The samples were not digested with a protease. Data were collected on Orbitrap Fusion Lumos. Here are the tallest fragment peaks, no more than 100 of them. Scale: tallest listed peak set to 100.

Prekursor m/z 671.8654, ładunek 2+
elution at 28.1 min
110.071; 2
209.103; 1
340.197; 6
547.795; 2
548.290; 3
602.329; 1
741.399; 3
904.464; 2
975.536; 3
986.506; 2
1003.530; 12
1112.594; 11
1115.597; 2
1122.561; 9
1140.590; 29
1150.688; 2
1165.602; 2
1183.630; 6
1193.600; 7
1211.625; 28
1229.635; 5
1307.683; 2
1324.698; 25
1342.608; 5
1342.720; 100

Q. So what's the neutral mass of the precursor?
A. That works out to 1341.716 Da: (m/z − 1.00728) × 2.

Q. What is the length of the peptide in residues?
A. It contains 11 residues.

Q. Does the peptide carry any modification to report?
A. None.

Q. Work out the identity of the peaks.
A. 1342.720 is precursor+, 1140.590 is b9+, 1211.625 is b10+, 1003.530 is b8+, 1112.594 is a9+, 340.197 is y3+, 1183.630 is a10+, 975.536 is a8+, 741.399 is b6+, 986.506 is b8-NH3+, 110.071 is immonium H, 904.464 is b7+, 1115.597 is y9+, 602.329 is y5+

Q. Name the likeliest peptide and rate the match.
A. QVKRNDYVHAL
Est. probability: 99%

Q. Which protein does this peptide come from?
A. Protein arginine N-methyltransferase 1 (PRMT1, Q99873), residues 274 to 284.

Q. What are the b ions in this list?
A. b6, b7, b8, b9 and b10.

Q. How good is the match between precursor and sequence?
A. By calculation the m/z is 671.8649, which means an error of +0.7 ppm.